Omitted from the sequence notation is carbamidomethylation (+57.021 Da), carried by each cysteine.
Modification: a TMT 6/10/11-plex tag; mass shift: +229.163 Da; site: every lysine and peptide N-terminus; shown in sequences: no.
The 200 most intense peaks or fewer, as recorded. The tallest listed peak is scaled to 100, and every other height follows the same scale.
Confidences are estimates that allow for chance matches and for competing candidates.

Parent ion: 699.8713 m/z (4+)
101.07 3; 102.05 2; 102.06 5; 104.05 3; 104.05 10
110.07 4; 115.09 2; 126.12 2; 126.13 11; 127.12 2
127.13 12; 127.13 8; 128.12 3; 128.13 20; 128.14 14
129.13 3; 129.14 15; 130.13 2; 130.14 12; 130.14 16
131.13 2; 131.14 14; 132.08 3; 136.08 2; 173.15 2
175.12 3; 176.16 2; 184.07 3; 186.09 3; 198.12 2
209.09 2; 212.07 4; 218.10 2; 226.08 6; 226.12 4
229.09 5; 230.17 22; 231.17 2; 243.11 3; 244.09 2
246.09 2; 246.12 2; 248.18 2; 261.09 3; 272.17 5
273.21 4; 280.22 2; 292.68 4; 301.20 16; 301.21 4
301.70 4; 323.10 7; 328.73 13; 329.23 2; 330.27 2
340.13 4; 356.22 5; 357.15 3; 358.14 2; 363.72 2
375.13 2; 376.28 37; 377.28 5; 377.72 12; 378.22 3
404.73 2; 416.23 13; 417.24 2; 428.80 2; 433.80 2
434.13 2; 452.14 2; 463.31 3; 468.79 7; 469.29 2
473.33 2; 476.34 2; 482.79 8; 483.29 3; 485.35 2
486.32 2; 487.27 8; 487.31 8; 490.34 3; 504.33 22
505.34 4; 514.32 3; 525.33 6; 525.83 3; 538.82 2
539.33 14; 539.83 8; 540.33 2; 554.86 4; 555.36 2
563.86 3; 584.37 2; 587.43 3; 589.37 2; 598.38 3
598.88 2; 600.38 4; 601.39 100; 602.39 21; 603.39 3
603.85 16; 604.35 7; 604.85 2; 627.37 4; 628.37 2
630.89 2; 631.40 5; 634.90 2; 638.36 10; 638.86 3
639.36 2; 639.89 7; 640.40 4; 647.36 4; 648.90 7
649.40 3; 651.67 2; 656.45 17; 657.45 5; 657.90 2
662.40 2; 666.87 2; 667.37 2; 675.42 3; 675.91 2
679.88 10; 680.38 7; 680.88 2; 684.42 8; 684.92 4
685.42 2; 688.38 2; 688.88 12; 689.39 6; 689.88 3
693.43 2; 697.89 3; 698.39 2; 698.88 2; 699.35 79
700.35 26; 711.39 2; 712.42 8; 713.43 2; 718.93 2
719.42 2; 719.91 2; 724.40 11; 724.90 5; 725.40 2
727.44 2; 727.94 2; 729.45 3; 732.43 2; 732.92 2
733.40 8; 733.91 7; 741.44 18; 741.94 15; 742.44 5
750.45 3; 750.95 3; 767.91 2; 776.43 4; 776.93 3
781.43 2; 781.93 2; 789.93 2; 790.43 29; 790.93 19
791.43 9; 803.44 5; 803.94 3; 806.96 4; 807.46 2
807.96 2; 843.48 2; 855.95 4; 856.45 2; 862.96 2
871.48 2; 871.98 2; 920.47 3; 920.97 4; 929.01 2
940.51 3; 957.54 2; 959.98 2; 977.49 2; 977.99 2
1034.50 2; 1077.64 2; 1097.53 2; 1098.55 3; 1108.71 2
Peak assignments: 376.28 -> y1 +K; 504.33 -> y2 +Q; 601.39 -> y3 +P; 301.20 -> y3++; 729.45 -> y4 +Q; 843.48 -> y5 +N; 957.54 -> y6 +N; 587.43 -> b1 +K; 377.72 -> b2++ +S(+79.97); 482.79 -> b4++ +PL; 1077.64 -> b5 +I; 539.33 -> b5++; 603.85 -> b6++ +E; 647.36 -> b7++ +S; 697.89 -> b8++ +T; 733.40 -> b9++ +A; 790.43 -> b10++ +N; 855.95 -> b11++ +M; 920.47 -> b12++ +E; 977.49 -> b13++ +N; 1098.55 -> b15++ +NQ; 486.32 -> y2-H2O; 487.31 -> y2-NH3; 292.68 -> y3-NH3++; 712.42 -> y4-NH3; 940.51 -> y6-NH3; 656.45 -> b2-H3PO4; 328.73 -> b2-H3PO4++; 433.80 -> b4-H3PO4++; 490.34 -> b5-H3PO4++; 1108.71 -> b6-H3PO4; 554.86 -> b6-H3PO4++; 598.38 -> b7-H3PO4++; 638.36 -> b7-H2O++; 648.90 -> b8-H3PO4++; 688.88 -> b8-H2O++; 684.42 -> b9-H3PO4++; 724.40 -> b9-H2O++; 741.44 -> b10-H3PO4++; 781.43 -> b10-H2O++; 806.96 -> b11-H3PO4++; 871.48 -> b12-H3PO4++; 186.09 -> internal AN; 198.12 -> internal QP-CO; 218.10 -> internal NM-CO; 226.08 -> internal EN-H2O; 226.12 -> internal QP; 229.09 -> internal NN; 243.11 -> internal NQ; 244.09 -> internal EN; 246.09 -> internal NM; 261.09 -> internal ME; 340.13 -> internal ENN-H2O; 356.22 -> internal LIE; 357.15 -> internal NNQ; 358.14 -> internal ENN; 375.13 -> internal NME; 101.07 -> imm. Q; 102.06 -> imm. E; 104.05 -> imm. M; 230.17 -> cleaved tag; 126.12 -> tag reporter; 126.13 -> tag reporter; 127.12 -> tag reporter; 127.13 -> tag reporter; 127.13 -> tag reporter; 128.12 -> tag reporter; 128.13 -> tag reporter; 128.14 -> tag reporter; 129.13 -> tag reporter; 129.14 -> tag reporter; 130.13 -> tag reporter; 130.14 -> tag reporter; 130.14 -> tag reporter; 131.13 -> tag reporter; 131.14 -> tag reporter; 231.17 -> cleaved tag isotope; 301.70 -> y3++ isotope; 329.23 -> b2-H3PO4++ isotope; 377.28 -> y1 isotope; 378.22 -> b2++ isotope; 483.29 -> b4++ isotope; 505.34 -> y2 isotope; 539.83 -> b5++ isotope; 540.33 -> b5++ 2nd isotope; 555.36 -> b6-H3PO4++ isotope; 598.88 -> b7-H3PO4++ isotope; 602.39 -> y3 isotope; 603.39 -> y3 2nd isotope; 604.35 -> b6++ isotope; 604.85 -> b6++ 2nd isotope; 638.86 -> b7-H2O++ isotope; 649.40 -> b8-H3PO4++ isotope; 657.45 -> b2-H3PO4 isotope; 684.92 -> b9-H3PO4++ isotope; 685.42 -> b9-H3PO4++ 2nd isotope; 689.39 -> b8-H2O++ isotope; 689.88 -> b8-H2O++ 2nd isotope; 698.39 -> b8++ isotope; 713.43 -> y4-NH3 isotope; 724.90 -> b9-H2O++ isotope; 725.40 -> b9-H2O++ 2nd isotope; 733.91 -> b9++ isotope; 741.94 -> b10-H3PO4++ isotope; 742.44 -> b10-H3PO4++ 2nd isotope; 781.93 -> b10-H2O++ isotope; 790.93 -> b10++ isotope; 791.43 -> b10++ 2nd isotope; 807.46 -> b11-H3PO4++ isotope; 807.96 -> b11-H3PO4++ 2nd isotope; 856.45 -> b11++ isotope; 871.98 -> b12-H3PO4++ isotope; 920.97 -> b12++ isotope; 977.99 -> b13++ isotope
Best hit: KS(+79.97)PLIESTANMENNQPQK
Conf.: very strong, 99%
Elemental formula: C108[13C]12H202N28[15N]3O40PS
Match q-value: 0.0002
Protein: Protein phosphatase 1 regulatory subunit 12A (Ppp1r12a, Q10728)
Protein positions: 298-315
Protein's organism: Rattus norvegicus
Residues the ladder does not order: P3-L4

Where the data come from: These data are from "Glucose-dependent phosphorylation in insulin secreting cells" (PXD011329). Sample origin: Rattus norvegicus. The sample: strain: INS-1E; material: cell lysate; medium: Krebs-Ringer bicarbonate HEPES buffer; extract: TiO2 phosphopeptide-enriched; multiplexed conditions: high glucose 16.7 mM and low glucose 2.5 mM at 5, 30 and 60 min. The proteins had been digested by trypsin. The measurements were made on LTQ Orbitrap Elite.